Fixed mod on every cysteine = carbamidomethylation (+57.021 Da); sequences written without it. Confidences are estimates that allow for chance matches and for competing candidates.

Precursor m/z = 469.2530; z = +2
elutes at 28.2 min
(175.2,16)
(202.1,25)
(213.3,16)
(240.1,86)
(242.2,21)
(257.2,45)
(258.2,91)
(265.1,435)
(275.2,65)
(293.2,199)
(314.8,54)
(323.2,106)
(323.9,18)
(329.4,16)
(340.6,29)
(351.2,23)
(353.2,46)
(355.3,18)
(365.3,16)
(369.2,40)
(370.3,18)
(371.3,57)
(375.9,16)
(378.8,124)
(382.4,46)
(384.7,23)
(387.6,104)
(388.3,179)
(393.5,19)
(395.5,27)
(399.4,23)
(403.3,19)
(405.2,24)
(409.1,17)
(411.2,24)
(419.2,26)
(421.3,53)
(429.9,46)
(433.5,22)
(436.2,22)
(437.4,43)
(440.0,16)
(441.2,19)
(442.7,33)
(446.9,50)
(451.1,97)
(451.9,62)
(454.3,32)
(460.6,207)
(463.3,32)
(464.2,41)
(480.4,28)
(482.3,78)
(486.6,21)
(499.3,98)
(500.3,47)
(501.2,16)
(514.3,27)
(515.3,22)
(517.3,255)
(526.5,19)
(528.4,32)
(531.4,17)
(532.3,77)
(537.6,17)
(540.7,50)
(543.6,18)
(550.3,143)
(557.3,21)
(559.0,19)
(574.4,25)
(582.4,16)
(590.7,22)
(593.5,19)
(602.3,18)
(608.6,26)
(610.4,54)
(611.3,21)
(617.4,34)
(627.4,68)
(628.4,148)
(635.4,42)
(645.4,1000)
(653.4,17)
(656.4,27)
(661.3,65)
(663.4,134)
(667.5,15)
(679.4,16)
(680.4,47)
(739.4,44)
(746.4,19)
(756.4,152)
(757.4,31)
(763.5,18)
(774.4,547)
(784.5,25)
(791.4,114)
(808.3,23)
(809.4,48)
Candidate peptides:
1. YEKELQK: 0.98
Elemental formula: C42H68N10O14 | Calculated monoisotopic mass: 936.4916 Da | Precursor mass error: -0.2 ppm | Intensity explained: 63% | Cleavages seen: 6 of 6 | Neutral mass: 936.491 Da | Order taken from the database: none
Explained peaks:
645.4 → y5
774.4 → y6
265.1 → a2
517.3 → y4
460.6 → prec-18(2+)
293.2 → b2
388.3 → y3
756.4 → y6-18
628.4 → y5-17
550.3 → b4
663.4 → b5
378.8 → y6-18(2+)
791.4 → b6
323.2 → y5(2+) or b5-18(2+)
499.3 → y4-18
258.2 → y2-17
532.3 → b4-18
627.4 → y5-18
371.3 → y3-17
421.3 → b3
257.2 → y2-18

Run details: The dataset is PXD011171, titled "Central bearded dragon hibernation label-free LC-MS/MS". Sample source (organism): Pogona vitticeps. Protein digestion was performed with trypsin. For these measurements the instrument was Orbitrap Fusion Lumos. Fragment masses are of low resolution, good to about 0.5 m/z.